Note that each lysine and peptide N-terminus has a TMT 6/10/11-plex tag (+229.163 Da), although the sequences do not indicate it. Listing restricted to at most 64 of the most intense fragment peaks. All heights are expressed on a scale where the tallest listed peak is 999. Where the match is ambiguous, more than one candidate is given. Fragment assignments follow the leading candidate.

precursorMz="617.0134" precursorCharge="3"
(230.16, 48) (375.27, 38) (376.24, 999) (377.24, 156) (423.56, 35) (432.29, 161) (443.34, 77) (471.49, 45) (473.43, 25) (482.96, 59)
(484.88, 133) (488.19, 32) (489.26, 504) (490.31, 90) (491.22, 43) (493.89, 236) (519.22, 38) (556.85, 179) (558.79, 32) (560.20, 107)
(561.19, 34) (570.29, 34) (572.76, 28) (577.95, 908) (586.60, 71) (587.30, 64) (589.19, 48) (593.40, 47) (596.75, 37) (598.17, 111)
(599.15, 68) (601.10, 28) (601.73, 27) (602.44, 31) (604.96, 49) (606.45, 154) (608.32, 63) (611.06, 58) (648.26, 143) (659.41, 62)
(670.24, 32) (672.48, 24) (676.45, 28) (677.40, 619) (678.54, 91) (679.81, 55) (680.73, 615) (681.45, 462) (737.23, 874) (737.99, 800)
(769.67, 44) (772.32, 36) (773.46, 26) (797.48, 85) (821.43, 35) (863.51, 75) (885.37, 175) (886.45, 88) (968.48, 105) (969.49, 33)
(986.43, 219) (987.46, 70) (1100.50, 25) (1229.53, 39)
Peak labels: 376.24 y1 +K, 677.40 y4 +GML, 863.51 y5 +W, 482.96 y6²⁺ +T, 596.75 y8²⁺ +DI, 560.20 b4, 772.32 b6 +PD, 885.37 b7 +I, 443.34 b7²⁺, 986.43 b8 +T, 493.89 b8²⁺, 1229.53 b10 +WG, 737.23 b12²⁺ +ML, 659.41 y4-H2O, 968.48 b8-H2O, 484.88 b8-H2O²⁺, 577.95 b9-H2O²⁺, 606.45 b10-H2O²⁺, 432.29 b2 or y5²⁺, 489.26 y2 or b3, 680.73 y10²⁺ or b11²⁺, 377.24 y1 iso1, 561.19 b4 iso1, 678.54 y4 iso1, 886.45 b7 iso1, 969.49 b8-H2O iso1, 987.46 b8 iso1
Top hit: TTGAPDITWGMLK
Conf.: almost certain, 99%
Calculated monoisotopic mass: 1848.0221 Da | Precursor error: -2.0 ppm | Intensity explained: 68% | Source protein: Periphilin-1 (PPHLN1, Q8NEY8) | Protein positions: 402-414 | Observed mass: 1848.018 Da | Order not fixed by the main ion series: T1-A4, M11-L12

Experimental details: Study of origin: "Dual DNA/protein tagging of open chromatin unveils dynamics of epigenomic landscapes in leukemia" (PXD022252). The sample material stems from Homo sapiens. Recorded for this sample: material: nuclear lysate; extract: streptavidin enrichment of biotin-tagged chromatin proteins. The digesting enzyme was trypsin. The spectra come from LTQ Orbitrap, and fragmentation was by CID. Expect fragment mass errors of up to 0.5 m/z.